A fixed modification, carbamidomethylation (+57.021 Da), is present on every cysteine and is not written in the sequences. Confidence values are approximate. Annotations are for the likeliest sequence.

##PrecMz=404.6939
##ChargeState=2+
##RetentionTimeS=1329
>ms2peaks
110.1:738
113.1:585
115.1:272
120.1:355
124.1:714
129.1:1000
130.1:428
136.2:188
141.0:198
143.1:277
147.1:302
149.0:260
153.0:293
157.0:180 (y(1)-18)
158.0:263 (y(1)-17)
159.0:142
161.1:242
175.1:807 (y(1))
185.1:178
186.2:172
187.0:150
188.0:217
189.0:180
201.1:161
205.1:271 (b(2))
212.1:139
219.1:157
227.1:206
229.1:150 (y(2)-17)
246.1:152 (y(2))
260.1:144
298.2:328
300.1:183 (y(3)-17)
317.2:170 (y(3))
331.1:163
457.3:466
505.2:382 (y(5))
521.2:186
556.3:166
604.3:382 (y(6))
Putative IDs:
- GM[+15.9949]VGMAAR | near certain, 99%
Elemental formula: C31H57N11O10S2; Theoretical neutral mass: 807.3731 Da; Error: +0.1 ppm; Explained intensity: 25%; Protein match: Bifunctional aspartokinase/homoserine dehydrogenase 1 (thrA, P00561); Residues: 327-334; Protein's organism: Escherichia coli; Precursor neutral mass: 807.373 Da; Order not fixed by the main ion series: G1-M2, G4-M5

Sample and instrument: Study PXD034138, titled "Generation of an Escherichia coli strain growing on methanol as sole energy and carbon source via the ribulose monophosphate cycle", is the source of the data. The sample comes from Escherichia coli. Recorded for this sample: material: cells. The protein sample was treated with trypsin for digestion. Measurements were performed with Orbitrap Fusion Lumos as the instrument. Low-resolution MS/MS; allow 0.5 m/z on fragment masses.